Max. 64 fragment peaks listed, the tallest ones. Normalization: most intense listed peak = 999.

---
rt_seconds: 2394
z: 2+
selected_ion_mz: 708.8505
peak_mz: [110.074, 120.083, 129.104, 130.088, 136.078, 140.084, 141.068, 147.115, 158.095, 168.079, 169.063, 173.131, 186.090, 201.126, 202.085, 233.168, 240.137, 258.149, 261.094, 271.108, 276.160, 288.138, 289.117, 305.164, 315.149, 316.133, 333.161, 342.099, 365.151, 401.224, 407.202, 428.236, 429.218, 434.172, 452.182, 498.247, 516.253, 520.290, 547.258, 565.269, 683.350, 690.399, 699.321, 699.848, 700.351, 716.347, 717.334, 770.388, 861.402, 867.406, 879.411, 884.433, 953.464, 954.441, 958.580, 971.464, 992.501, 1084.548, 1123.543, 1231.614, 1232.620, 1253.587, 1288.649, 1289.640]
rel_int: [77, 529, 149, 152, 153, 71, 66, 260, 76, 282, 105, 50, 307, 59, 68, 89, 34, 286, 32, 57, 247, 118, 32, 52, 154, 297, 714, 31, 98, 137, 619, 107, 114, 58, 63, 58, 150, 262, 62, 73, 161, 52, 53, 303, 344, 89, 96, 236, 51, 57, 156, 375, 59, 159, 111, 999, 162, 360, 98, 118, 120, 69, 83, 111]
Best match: QGFLSNSYIMEK
Confidence: 0.99
Alternatives: n/a
Modified residues: none; Calculated monoisotopic mass: 1415.6755 Da; Error: +7.7 ppm; Share of listed intensity explained: 87%; Bond coverage: 11 of 11; Taxon: Homo sapiens; Observed mass: 1415.686 Da
Annotation: immonium F = 120.083, y1-H2O = 129.104, y1-NH3 = 130.088, immonium Y = 136.078, y1 = 147.115, a2 = 158.095, b2-H2O = 168.079, b2-NH3 = 169.063, int LS-CO = 173.131, b2 = 186.090, int LS = 201.126, int SN = 202.085, y2-H2O = 258.149, int ME = 261.094, int SNS-H2O = 271.108, y2 = 276.160, int SNS = 289.117, a3 = 305.164, b3-H2O = 315.149, b3-NH3 = 316.133, b3 = 333.161, int NSY = 365.151, y3 = 407.202, b4-H2O = 428.236, b4-NH3 = 429.218, int SNSY = 452.182, b5-NH3 = 516.253, y4 = 520.290, y5 = 683.350, p-H2O++ = 699.848, p-H2O++ iso1 = 700.351, b7-H2O = 716.347, b7-NH3 = 717.334, y6 = 770.388, y7-NH3 = 867.406, b8-H2O = 879.411, y7 = 884.433, y8-NH3 = 954.441, y8 = 971.464, b9-H2O = 992.501, y9 = 1084.548, b10-H2O = 1123.543, y10 = 1231.614, y10 iso1 = 1232.620, y11 = 1288.649

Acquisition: Sample source (organism): Homo sapiens. Fragmentation used: HCD.